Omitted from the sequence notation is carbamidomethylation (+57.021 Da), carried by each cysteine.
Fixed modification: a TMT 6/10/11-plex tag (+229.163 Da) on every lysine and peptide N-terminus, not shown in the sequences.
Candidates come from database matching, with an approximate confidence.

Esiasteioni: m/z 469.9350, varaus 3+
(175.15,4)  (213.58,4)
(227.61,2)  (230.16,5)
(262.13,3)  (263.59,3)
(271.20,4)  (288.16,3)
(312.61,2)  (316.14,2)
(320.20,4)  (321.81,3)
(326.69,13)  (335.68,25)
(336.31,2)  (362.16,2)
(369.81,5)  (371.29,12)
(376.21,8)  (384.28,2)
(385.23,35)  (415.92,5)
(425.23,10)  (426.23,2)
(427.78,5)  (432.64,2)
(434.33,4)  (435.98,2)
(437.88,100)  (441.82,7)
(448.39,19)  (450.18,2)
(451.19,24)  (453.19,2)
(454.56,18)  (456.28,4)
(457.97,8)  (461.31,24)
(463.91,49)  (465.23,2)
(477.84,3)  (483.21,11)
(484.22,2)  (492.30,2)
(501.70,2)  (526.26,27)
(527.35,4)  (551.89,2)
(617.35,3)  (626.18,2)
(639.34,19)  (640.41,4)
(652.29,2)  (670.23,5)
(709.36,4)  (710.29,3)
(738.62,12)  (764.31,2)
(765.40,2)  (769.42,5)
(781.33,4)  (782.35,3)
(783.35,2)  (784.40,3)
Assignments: 175.15 y1, 288.16 y2, 320.20 y5++, 335.68 b4++, 369.81 y6++, 376.21 b5-H2O++, 385.23 b5++, 425.23 y3, 434.33 y7++, 441.82 b6++, 463.91 precursor-H2O+++, 477.84 y8++, 483.21 b7-H2O++, 526.26 y4, 527.35 y4 M+1, 617.35 b9++, 639.34 y5, 640.41 y5 M+1, 670.23 b4, 738.62 y6, 769.42 b5
Proposed peptides: {"SHSEVITHLR": "99%"}
Mods: only the fixed ones
Elemental formula: C58[13C]4H103N18[15N]O18
Calculated monoisotopic mass: 1406.7833 Da
Precursor error: -0.1 ppm
Residues whose order the peaks leave open: S1-H2

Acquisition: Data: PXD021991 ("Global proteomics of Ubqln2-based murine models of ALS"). Organisms in this study: Homo sapiens and Mus musculus. Peptides were produced with trypsin as the protease. Fragmentation = CID. Fragments were measured at unit resolution, so match them within 0.5 m/z.